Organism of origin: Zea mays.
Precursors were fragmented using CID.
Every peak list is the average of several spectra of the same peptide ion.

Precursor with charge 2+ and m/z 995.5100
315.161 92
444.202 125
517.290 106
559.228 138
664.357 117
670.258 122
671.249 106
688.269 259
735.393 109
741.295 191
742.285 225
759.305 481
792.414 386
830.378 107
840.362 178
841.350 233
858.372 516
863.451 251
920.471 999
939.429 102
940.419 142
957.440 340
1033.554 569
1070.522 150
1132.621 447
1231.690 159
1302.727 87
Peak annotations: 315.161 = b3, 444.202 = b4, 517.290 = y5, 559.228 = b5, 664.357 = y6, 670.258 = b6-H2O, 671.249 = b6-NH3, 688.269 = b6, 735.393 = y7, 741.295 = b7-H2O, 742.285 = b7-NH3, 759.305 = b7, 792.414 = y8, 830.378 = a8, 840.362 = b8-H2O, 841.350 = b8-NH3, 858.372 = b8, 863.451 = y9, 920.471 = y10, 939.429 = b9-H2O, 940.419 = b9-NH3, 957.440 = b9, 1033.554 = y11, 1070.522 = b10, 1132.621 = y12, 1231.690 = y13, 1302.727 = y14
Candidate peptides:
1. NTVEDEAVVLGAGAFEVAAK (very strong)
Formula: C87H140N22O31
Explained intensity: 100%
Backbone bonds with an ion: 13 of 19
Residues whose order the peaks leave open: N1-V3, E16-K20